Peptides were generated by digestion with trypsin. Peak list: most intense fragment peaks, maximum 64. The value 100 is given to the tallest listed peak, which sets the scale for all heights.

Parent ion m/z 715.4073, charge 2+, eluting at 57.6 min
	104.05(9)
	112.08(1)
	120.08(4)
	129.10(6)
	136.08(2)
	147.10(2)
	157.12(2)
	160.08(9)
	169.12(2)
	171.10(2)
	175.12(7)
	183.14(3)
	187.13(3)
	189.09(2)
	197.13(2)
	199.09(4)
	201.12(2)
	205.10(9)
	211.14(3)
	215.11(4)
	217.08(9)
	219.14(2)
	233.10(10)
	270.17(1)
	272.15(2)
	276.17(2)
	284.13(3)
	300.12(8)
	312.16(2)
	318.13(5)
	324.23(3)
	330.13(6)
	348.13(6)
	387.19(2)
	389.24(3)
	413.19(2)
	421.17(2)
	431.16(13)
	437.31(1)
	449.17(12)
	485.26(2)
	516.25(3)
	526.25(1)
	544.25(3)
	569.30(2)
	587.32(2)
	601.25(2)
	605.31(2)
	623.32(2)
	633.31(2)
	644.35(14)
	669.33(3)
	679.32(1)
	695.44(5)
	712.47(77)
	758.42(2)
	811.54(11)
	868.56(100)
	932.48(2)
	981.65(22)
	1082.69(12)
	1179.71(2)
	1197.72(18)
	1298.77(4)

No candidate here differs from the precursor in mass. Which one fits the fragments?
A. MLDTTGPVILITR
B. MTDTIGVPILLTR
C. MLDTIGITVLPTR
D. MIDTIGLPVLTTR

The answer is MTDTIGVPILLTR, option B. b and y ion matches: 5 for A, 12 for B, 3 for C and 3 for D.

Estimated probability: 0.99
Assigned peaks: 175.12 -> y1 +R, 276.17 -> y2 +T, 712.47 -> y6, 811.54 -> y7 +V, 868.56 -> y8 +G, 981.65 -> y9 +I, 1082.69 -> y10 +T, 1197.72 -> y11 +D, 1298.77 -> y12 +T, 233.10 -> b2 +MT, 348.13 -> b3 +D, 449.17 -> b4 +T, 1179.71 -> y11-18, 431.16 -> b4-18, 544.25 -> b5-18, 205.10 -> a2, 421.17 -> a4, 189.09 -> int TD-28, 197.13 -> int VP, 211.14 -> int PI, 217.08 -> int TD, 318.13 -> int TDT, 324.23 -> int PIL, 387.19 -> int DTIG, 437.31 -> int PILL, 104.05 -> imm(M)